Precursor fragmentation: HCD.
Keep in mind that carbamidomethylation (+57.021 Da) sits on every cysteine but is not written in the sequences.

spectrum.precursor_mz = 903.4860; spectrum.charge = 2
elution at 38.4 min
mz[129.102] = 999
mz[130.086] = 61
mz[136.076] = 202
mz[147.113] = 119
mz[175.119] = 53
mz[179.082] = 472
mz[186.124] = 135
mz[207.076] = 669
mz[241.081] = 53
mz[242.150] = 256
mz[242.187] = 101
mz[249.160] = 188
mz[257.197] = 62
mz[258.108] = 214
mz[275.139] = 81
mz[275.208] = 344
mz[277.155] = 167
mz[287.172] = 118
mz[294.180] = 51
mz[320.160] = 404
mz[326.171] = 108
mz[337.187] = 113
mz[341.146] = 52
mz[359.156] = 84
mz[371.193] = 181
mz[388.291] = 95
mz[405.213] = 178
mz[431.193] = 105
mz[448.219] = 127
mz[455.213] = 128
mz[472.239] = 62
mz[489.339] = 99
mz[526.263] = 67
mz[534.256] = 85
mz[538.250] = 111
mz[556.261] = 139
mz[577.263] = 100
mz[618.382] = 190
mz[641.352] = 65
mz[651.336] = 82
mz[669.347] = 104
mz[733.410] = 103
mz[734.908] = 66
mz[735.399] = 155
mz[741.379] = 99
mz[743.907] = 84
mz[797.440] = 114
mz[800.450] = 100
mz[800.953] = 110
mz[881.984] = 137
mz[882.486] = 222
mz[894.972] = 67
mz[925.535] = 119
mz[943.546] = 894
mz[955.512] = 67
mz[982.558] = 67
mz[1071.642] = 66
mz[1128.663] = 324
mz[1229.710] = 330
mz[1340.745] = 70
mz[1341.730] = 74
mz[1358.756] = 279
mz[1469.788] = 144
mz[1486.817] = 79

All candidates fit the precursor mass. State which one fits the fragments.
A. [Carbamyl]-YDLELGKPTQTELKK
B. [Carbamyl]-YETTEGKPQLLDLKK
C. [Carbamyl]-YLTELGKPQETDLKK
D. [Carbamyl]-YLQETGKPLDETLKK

Selected: D, [Carbamyl]-YLQETGKPLDETLKK.

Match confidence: almost certain
Peaks accounted for: 147.11 (y1); 275.21 (y2); 388.29 (y3); 489.34 (y4); 618.38 (y5); 733.41 (y6); 943.55 (y8); 1071.64 (y9); 1128.66 (y10); 1229.71 (y11); 1358.76 (y12); 1486.82 (y13); 743.91 (y13++); 800.45 (y14++); 207.08 (b1); 320.16 (b2); 448.22 (b3); 577.26 (b4); 129.10 (y1-H2O); 130.09 (y1-NH3); 257.20 (y2-H2O); 925.54 (y8-H2O); 1340.75 (y12-H2O); 1341.73 (y12-NH3); 1469.79 (y13-NH3); 734.91 (y13-H2O++); 735.40 (y13-NH3++); 431.19 (b3-NH3); 179.08 (a1); 894.97 (p-NH3++); 186.12 (int. GK); 242.15 (int. LQ); 242.19 (int. LK); 258.11 (int. QE); 287.17 (int. TGK); 326.17 (int. PLD); 341.15 (int. QET-H2O); 359.16 (int. QET); 371.19 (int. LQE); 455.21 (int. PLDE); 472.24 (int. LQET); 556.26 (int. PLDET); 669.35 (int. PLDETL); 136.08 (imm. Y); 800.95 (y14++ isotope)